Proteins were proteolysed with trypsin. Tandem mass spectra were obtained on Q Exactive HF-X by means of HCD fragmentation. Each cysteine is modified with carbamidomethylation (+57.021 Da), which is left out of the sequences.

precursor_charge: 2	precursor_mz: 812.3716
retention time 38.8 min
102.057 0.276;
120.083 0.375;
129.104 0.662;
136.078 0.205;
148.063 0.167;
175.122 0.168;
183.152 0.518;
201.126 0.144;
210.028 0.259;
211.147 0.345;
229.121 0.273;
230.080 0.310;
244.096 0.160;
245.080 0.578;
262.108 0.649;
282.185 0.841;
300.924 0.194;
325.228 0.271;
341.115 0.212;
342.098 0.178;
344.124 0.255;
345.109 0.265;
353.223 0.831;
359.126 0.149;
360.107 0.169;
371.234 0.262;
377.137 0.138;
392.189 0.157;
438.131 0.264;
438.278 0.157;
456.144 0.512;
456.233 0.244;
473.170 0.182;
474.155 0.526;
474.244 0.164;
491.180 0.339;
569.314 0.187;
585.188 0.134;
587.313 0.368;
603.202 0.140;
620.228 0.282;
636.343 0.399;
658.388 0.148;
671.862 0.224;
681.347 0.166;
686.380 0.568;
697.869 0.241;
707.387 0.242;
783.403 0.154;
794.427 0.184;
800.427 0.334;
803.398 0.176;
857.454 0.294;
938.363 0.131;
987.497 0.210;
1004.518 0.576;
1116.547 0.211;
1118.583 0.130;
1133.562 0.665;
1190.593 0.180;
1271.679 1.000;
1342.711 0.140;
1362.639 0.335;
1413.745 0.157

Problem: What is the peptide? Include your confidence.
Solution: KIETDVNGFEGGDNE, high

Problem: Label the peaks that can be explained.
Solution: 353.22 [b3-H2O]; 1133.56 [b10]; 262.11 [y2]; 245.08 [y2-NH3]; 1004.52 [b9]; 686.38 [b6]; 474.16 [y5-NH3]; 120.08 [imm F]; 587.31 [b5]; 491.18 [y5]; 1362.64 [b13]; 800.43 [b7]; 230.08 [DN internal]; 857.45 [b8]; 620.23 [y6]; 102.06 [imm E]; 371.23 [b3]; 344.12 [GGDN internal]; 1116.55 [b10-NH3]; 987.50 [b9-NH3]; 473.17 [y5-H2O]; 1190.59 [b11]; 360.11 [y3-NH3]; 148.06 [y1]; 244.10 [y2-H2O]; 783.40 [b7-NH3]; 359.13 [y3-H2O]; 658.39 [a6]; 603.20 [y6-NH3]; 377.14 [y3]; 938.36 [y9]

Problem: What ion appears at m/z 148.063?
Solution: Ion y1 is the peak at m/z 148.063: the last residue (E), charge 1+.

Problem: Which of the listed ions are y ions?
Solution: y1, y2, y3, y5, y6 and y9.

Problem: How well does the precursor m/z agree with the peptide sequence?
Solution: The mass error is +13.9 ppm, as the calculated m/z is 812.3603.